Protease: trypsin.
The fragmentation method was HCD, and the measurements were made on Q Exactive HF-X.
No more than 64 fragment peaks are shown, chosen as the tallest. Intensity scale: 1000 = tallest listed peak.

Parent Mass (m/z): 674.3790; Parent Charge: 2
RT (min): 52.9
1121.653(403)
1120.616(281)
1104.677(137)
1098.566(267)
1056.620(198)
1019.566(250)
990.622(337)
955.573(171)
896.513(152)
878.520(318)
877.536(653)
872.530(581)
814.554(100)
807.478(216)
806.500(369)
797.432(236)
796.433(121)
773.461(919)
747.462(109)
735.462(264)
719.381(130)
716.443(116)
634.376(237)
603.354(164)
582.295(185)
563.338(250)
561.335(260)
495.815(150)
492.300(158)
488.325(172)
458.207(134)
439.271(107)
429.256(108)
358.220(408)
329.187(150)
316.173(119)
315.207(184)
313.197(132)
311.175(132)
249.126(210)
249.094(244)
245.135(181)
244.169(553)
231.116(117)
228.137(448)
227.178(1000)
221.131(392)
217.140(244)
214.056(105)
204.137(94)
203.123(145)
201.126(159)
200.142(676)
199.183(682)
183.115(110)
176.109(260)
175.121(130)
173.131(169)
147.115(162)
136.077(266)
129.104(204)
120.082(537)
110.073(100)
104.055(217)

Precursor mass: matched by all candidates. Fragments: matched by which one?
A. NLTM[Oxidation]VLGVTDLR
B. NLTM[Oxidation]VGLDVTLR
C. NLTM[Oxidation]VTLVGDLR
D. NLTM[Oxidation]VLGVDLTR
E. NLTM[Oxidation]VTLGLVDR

B; NLTM[Oxidation]VGLDVTLR. Matches (b and y ions) = 8 for A, 10 for B, 7 for C, 8 for D and 7 for E.

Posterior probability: 99%
Peak identities: 104.055 = immonium M, 175.121 = y1, 200.142 = a2, 228.137 = b2, 311.175 = b3-H2O, 329.187 = b3, 488.325 = y4, 603.354 = y5, 716.443 = y6, 773.461 = y7, 796.433 = b8-CH4SO, 872.530 = y8, 955.573 = y9-CH4SO, 1019.566 = y9, 1056.620 = y10-CH4SO, 1120.616 = y10
Probably co-isolated: LLMLAAGHILAPK, charge 2, m/z 674.42; its peaks: 147.115 = y1, 227.178 = b2, 244.169 = y2, 315.207 = y3, 358.220 = b3, 735.462 = y7, 806.500 = y8, 877.536 = y9, 990.622 = y10, 1104.677 = b11